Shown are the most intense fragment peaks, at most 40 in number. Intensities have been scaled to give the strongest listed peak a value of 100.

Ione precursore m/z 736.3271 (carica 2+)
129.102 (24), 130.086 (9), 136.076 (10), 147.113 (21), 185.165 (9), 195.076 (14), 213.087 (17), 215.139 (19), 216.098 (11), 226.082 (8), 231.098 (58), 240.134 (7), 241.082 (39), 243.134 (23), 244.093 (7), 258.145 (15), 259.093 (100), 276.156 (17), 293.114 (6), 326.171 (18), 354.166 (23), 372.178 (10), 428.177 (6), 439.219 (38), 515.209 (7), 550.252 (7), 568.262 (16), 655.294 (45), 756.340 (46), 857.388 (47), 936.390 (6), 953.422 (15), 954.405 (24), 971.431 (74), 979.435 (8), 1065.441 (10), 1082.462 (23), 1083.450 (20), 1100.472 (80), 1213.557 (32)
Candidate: EELENTTSEYEK (secure)
PTMs: none | Calculated monoisotopic mass: 1470.6362 Da | Explained intensity: 90% | Bonds covered: 10 of 11 | Measured neutral mass: 1470.640 Da | Order not fixed by the main ion series: none
Annotation: 129.102 = y1-H2O, 130.086 = y1-NH3, 136.076 = immonium Y, 147.113 = y1, 215.139 = int. EL-CO, 216.098 = int. NT, 226.082 = int. EN-H2O, 231.098 = a2, 241.082 = b2-H2O, 243.134 = int. EL, 244.093 = int. EN, 258.145 = y2-H2O, 259.093 = b2, 276.156 = y2, 293.114 = int. EY, 354.166 = b3-H2O, 372.178 = b3, 439.219 = y3, 550.252 = y4-H2O, 568.262 = y4, 655.294 = y5, 756.340 = y6, 857.388 = y7, 953.422 = y8-H2O, 954.405 = y8-NH3, 971.431 = y8, 1082.462 = y9-H2O, 1083.450 = y9-NH3, 1100.472 = y9, 1213.557 = y10

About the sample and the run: The enzyme used for digestion was trypsin. The mass spectrometer used for acquisition was Orbitrap Fusion Lumos.